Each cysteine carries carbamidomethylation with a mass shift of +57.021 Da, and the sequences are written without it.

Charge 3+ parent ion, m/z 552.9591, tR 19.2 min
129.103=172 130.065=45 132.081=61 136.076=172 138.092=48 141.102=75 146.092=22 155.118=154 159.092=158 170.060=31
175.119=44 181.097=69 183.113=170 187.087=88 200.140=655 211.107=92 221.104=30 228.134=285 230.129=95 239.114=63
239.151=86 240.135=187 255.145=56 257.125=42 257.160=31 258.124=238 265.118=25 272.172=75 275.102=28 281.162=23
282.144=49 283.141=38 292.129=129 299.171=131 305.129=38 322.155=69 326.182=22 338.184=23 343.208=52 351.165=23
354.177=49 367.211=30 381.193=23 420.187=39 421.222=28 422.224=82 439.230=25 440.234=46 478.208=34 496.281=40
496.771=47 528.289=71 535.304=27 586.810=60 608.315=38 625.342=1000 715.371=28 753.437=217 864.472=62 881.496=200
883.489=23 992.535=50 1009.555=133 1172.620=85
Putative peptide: NLAWYQQKPGQAPR, secure, 99%
Modified residues: none
Calculated mass: 1655.8532 Da
Precursor error: +1.4 ppm
Precursor neutral mass: 1655.855 Da
Order not fixed by the main ion series: N1-L2, G10-Q11
Fragment annotation: 136.076 [imm Y] | 159.092 [imm W] | 175.119 [y1] | 200.140 [a2] | 211.107 [b2-NH3] | 228.134 [b2] | 230.129 [int(AW-CO)] | 255.145 [y2-NH3] | 257.125 [int(QQ)] | 257.160 [int(QK)] | 258.124 [int(AW)] | 272.172 [y2] | 281.162 [b3-H2O] | 282.144 [b3-NH3] | 283.141 [int(PGQ)] | 292.129 [int(YQ)] | 299.171 [b3] | 326.182 [y3-NH3] | 343.208 [y3] | 354.177 [int(PGQA)] | 420.187 [int(YQQ)] | 478.208 [int(WYQ)] | 496.771 [y9-NH3++] | 528.289 [y5] | 586.810 [y10++] | 608.315 [y6-NH3] | 625.342 [y6] | 715.371 [y12++] | 753.437 [y7] | 864.472 [y8-NH3] | 881.496 [y8] | 992.535 [y9-NH3] | 1009.555 [y9] | 1172.620 [y10]

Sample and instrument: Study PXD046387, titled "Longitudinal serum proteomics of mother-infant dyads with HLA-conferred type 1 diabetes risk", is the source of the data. In terms of species, the sample is from Homo sapiens. Serum diluted in 8 M urea, reduced (DTT), alkylated (IAA), trypsin digested, SepPak desalted; 500 ng on EASY-nLC 1200 with 40 cm C18 column, Q Exactive HF, data-dependent top-15 HCD. Experimental condition: material: serum; clinical group: HLA-conferred type 1 diabetes risk; time: time of delivery. Proteins were digested with trypsin. Instrument: Q Exactive HF (fragmentation by HCD).